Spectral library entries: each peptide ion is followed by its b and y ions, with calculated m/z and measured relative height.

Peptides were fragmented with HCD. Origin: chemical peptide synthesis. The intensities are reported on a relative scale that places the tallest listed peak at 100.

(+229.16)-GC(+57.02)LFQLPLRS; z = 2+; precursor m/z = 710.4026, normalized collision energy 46
262.151: 6 y2
287.192: 17 b1
447.222: 73 b2
472.288: 17 y4
560.306: 100 b3
585.372: 9 y5
707.375: 73 b4
713.430: 5 y6
835.433: 68 b5
860.499: 8 y7
948.517: 8 b6
973.583: 4 y8

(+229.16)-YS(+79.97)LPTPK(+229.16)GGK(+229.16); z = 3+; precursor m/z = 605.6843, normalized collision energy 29
376.276: 6 y1
393.234: 27 b1
433.297: 3 y2
472.818: 74 y5^2
490.319: 16 y3
523.342: 8 y6^2
560.232: 12 b2
571.869: 100 y7^2
628.411: 53 y8^2
673.316: 4 b3
871.416: 2 b5
944.629: 4 y5

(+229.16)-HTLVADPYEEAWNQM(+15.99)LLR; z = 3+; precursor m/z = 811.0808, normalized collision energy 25
175.119: 19 y1
288.203: 12 y2
291.184: 5 b3^2
340.718: 6 b4^2
367.229: 4 b1
376.237: 2 b5^2
401.287: 9 y3
433.750: 46 b6^2
468.277: 7 b2
482.277: 34 b7^2
488.755: 6 y7^2
524.274: 2 y8^2
548.323: 10 y4
563.808: 12 b8^2
581.361: 13 b3
628.330: 30 b9^2
676.381: 15 y5
680.429: 20 b4
692.851: 49 b10^2
728.370: 28 b11^2
751.466: 21 b5
783.375: 18 y12^2
790.424: 100 y6
821.409: 5 b12^2
840.888: 2 y13^2
866.493: 99 b6
878.431: 5 b13^2
942.460: 6 b14^2
963.546: 2 b7
976.503: 44 y7
1015.978: 3 b15^2
1047.540: 24 y8
1072.520: 4 b16^2
1126.609: 9 b8
1129.062: 3 b17^2
1176.583: 19 y9
1255.652: 5 b9
1305.626: 15 y10
1384.695: 5 b10
1455.732: 8 b11
1468.689: 3 y11
1565.742: 3 y12